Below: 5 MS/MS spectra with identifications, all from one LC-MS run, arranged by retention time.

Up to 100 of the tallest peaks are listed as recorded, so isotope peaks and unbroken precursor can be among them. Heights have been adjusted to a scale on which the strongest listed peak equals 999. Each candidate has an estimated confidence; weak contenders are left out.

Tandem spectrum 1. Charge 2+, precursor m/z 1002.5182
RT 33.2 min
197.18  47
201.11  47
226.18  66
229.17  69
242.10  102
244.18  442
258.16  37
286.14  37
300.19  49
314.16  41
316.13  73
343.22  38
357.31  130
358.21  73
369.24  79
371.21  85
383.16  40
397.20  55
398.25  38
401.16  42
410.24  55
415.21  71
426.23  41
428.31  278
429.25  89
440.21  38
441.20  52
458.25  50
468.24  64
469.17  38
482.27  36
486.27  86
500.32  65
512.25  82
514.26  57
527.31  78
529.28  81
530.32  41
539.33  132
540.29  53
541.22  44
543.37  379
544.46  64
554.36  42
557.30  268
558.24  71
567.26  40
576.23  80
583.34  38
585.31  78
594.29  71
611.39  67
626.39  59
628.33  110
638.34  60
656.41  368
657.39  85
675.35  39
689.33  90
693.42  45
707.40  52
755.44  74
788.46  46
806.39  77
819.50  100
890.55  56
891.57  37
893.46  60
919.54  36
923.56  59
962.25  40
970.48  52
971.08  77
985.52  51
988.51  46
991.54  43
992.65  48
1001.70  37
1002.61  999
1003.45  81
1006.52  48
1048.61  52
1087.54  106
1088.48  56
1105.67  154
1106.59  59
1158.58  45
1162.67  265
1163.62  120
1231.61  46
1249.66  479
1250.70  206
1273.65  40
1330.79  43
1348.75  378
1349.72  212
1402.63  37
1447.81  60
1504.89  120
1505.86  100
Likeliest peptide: AAVEEGVVSGGGTAYIN(deam)AIPK
Posterior probability: 95%
Modifications: deamidation on N17; Share of listed intensity explained: 55%
Peak identities:
  226.18 y2-H2O
  242.10 b3
  244.18 y2
  343.22 a4
  357.31 y3
  371.21 b4
  428.31 y4
  429.25 y4 iso1
  482.27 b5-H2O
  500.32 b5
  529.28 a6
  539.33 b6-H2O
  543.37 y5
  544.46 y5 iso1
  557.30 b6
  558.24 b6 iso1
  628.33 a7
  638.34 b7-H2O
  656.41 y6 or b7
  755.44 b8
  819.50 y7
  890.55 y8
  891.57 y8 iso1
  985.52 a12
  991.54 y9
  1048.61 y10
  1105.67 y11
  1106.59 y11 iso1
  1162.67 y12
  1163.62 y12 iso1
  1249.66 y13
  1250.70 y13 iso1
  1348.75 y14
  1349.72 y14 iso1
  1447.81 y15
  1504.89 y16
  1505.86 y16 iso1

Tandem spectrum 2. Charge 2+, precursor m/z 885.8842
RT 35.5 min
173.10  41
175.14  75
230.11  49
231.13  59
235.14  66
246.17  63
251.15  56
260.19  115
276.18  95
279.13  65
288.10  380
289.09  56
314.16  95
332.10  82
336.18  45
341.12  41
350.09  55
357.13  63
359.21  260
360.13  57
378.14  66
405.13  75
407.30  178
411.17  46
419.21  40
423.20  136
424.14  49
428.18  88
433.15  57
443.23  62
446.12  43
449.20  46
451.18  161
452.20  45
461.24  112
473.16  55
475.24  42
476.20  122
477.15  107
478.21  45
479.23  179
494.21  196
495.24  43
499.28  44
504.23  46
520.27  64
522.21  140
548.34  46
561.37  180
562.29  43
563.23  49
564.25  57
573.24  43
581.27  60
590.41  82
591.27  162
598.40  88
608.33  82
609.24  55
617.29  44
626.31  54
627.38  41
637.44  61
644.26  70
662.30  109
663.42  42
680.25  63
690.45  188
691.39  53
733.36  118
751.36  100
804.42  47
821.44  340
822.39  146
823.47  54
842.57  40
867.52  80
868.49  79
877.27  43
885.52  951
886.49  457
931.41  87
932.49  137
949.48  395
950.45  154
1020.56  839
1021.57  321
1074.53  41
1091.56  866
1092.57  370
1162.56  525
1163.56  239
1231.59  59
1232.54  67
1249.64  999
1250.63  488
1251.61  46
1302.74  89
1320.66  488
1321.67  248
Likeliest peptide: N(deam)GDYASAAAQMESDIAR
Posterior probability: 99%
Modifications: deamidation on N1; Share of listed intensity explained: 67%
Peak identities:
  173.10 b2
  175.14 y1
  246.17 y2
  260.19 a3
  288.10 b3
  359.21 y3
  360.13 y3 iso1
  423.20 a4
  433.15 b4-H2O
  451.18 b4
  452.20 b4 iso1
  475.24 y8^2+
  494.21 a5
  504.23 b5-H2O
  522.21 b5
  561.37 y5
  562.29 y5 iso1
  581.27 a6
  591.27 b6-H2O
  609.24 b6
  662.30 b7-H2O
  680.25 b7
  690.45 y6
  691.39 y6 iso1
  733.36 b8-H2O
  751.36 b8
  821.44 y7
  822.39 b9
  823.47 b9 iso1
  931.41 y8-H2O
  932.49 y8-NH3 or b10-H2O
  949.48 y8
  950.45 b10
  1020.56 y9
  1021.57 y9 iso1
  1074.53 y10-NH3
  1091.56 y10
  1092.57 y10 iso1
  1162.56 y11
  1163.56 y11 iso1
  1231.59 y12-H2O
  1232.54 y12-NH3
  1249.64 y12
  1250.63 y12 iso1
  1302.74 y13-H2O
  1320.66 y13
  1321.67 y13 iso1

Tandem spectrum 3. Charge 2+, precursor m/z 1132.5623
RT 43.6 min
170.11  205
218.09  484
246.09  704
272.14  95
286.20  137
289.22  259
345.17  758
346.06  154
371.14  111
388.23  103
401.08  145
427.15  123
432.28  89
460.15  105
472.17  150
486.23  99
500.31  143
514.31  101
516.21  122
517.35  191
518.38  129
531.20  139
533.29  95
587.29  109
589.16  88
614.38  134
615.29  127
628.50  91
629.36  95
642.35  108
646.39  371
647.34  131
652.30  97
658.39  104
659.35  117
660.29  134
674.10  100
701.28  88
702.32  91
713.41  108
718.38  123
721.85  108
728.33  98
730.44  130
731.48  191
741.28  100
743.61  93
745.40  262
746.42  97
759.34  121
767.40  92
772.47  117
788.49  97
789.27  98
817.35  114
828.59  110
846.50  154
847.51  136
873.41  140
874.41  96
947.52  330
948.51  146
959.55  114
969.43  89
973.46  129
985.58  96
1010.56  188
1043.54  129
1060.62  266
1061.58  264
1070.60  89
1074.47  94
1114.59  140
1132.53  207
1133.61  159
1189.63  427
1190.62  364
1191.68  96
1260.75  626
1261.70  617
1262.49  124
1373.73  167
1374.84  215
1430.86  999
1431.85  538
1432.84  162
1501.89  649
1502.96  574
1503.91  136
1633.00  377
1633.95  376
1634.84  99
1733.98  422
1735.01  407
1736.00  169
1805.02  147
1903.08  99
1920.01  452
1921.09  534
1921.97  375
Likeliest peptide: NMVN(deam)ATMAGLAELTTVEEVAAK
Posterior probability: 98%
Modifications: deamidation on N4; Share of listed intensity explained: 62%
Peak identities:
  218.09 a2 or y2
  246.09 b2
  289.22 y3
  345.17 b3
  388.23 y4
  432.28 a4
  460.15 b4
  500.31 y5-NH3
  514.31 b5-NH3
  517.35 y5
  531.20 b5
  614.38 b6-H2O
  629.36 y6-NH3
  646.39 y6
  647.34 y6 iso1
  745.40 y7
  817.35 b8-NH3
  846.50 y8
  873.41 b9-H2O
  947.52 y9
  948.51 y9 iso1
  1060.62 y10
  1189.63 y11
  1190.62 y11 iso1
  1260.75 y12
  1261.70 y12 iso1
  1373.73 y13
  1430.86 y14
  1431.85 y14 iso1
  1501.89 y15
  1502.96 y15 iso1
  1633.00 y16
  1633.95 y16 iso1
  1733.98 y17
  1735.01 y17 iso1
  1805.02 y18
  1920.01 y19
  1921.09 y19 iso1

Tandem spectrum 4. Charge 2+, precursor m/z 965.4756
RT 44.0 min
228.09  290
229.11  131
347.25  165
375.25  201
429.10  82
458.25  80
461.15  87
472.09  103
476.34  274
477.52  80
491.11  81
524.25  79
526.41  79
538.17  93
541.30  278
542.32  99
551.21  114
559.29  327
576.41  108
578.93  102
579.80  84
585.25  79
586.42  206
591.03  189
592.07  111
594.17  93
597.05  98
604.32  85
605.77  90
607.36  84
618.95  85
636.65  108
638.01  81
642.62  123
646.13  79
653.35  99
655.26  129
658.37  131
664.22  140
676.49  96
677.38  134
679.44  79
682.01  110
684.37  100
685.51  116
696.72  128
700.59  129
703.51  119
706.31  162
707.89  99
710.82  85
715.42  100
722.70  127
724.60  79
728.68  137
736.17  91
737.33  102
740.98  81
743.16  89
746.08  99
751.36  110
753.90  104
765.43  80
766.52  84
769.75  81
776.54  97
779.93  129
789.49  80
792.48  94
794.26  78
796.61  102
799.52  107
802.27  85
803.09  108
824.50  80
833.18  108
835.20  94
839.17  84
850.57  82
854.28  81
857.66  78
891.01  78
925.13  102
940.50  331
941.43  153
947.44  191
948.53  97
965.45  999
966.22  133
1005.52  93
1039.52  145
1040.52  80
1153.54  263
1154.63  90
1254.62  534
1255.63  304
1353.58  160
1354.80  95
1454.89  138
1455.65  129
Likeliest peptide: (carb)-ALFTTVTNVSFDDESIK
Posterior probability: 85%
Modifications: carbamylation on the N-terminus; Share of listed intensity explained: 30%
Peak identities:
  228.09 b2
  347.25 y3 or a3
  375.25 b3
  476.34 y4
  477.52 y4 iso1
  559.29 b5-H2O
  658.37 b6-H2O
  676.49 b6
  677.38 y12^2+
  706.31 y6
  940.50 y8
  941.43 y8 iso1
  1039.52 y9
  1040.52 y9 iso1
  1153.54 y10
  1154.63 y10 iso1
  1254.62 y11
  1255.63 y11 iso1
  1353.58 y12

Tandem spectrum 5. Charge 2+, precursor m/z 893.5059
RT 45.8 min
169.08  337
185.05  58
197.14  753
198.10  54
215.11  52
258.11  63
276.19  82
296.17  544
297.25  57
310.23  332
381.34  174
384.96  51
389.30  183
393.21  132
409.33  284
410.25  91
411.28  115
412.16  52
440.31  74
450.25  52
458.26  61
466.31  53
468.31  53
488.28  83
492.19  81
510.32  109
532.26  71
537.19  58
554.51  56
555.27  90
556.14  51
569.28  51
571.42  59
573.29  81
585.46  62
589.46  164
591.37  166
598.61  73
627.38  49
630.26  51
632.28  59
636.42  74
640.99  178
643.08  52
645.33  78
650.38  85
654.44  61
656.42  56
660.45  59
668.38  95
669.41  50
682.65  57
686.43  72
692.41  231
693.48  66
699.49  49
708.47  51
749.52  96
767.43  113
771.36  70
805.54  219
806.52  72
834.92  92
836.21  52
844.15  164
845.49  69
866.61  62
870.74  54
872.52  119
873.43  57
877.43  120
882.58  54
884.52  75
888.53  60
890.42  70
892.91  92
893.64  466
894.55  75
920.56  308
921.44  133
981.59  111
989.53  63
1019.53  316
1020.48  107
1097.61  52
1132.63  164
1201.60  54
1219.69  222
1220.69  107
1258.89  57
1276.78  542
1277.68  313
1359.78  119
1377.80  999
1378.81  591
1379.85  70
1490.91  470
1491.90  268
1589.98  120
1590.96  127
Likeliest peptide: VPVITGSLVDLTCVLEK
Posterior probability: 99%
Modifications: none; Share of listed intensity explained: 66%
Peak identities:
  169.08 a2
  197.14 b2
  258.11 y2-H2O
  276.19 y2
  296.17 b3
  381.34 a4
  389.30 y3
  409.33 b4
  410.25 b4 iso1
  488.28 y4
  510.32 b5 or y9^2+
  573.29 y5-H2O
  591.37 y5
  636.42 b7-H2O
  654.44 b7
  692.41 y6
  693.48 y6 iso1
  749.52 b8-H2O
  767.43 b8
  805.54 y7
  806.52 y7 iso1
  844.15 y16^2+
  866.61 b9
  884.52 precursor-H2O^2+
  920.56 y8
  921.44 y8 iso1
  981.59 b10
  1019.53 y9
  1020.48 y9 iso1
  1132.63 y10
  1201.60 y11-H2O
  1219.69 y11
  1220.69 y11 iso1
  1276.78 y12
  1277.68 y12 iso1
  1359.78 y13-H2O
  1377.80 y13
  1378.81 y13 iso1
  1490.91 y14
  1491.90 y14 iso1
  1589.98 y15
  1590.96 y15 iso1

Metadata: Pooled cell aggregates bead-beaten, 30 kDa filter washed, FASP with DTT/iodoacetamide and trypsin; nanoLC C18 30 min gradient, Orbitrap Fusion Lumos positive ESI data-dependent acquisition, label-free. The sample: organism: enrichment culture (Acetobacterium wieringae and Comamonas sp.); material: cells; medium: H2/bicarbonate minimal medium; treatment: isoprene; time: 10 days. The peptides result from digestion with trypsin. Note that the data were acquired on Orbitrap Fusion Lumos with HCD fragmentation. MS2 resolution: low (0.5 m/z tolerance).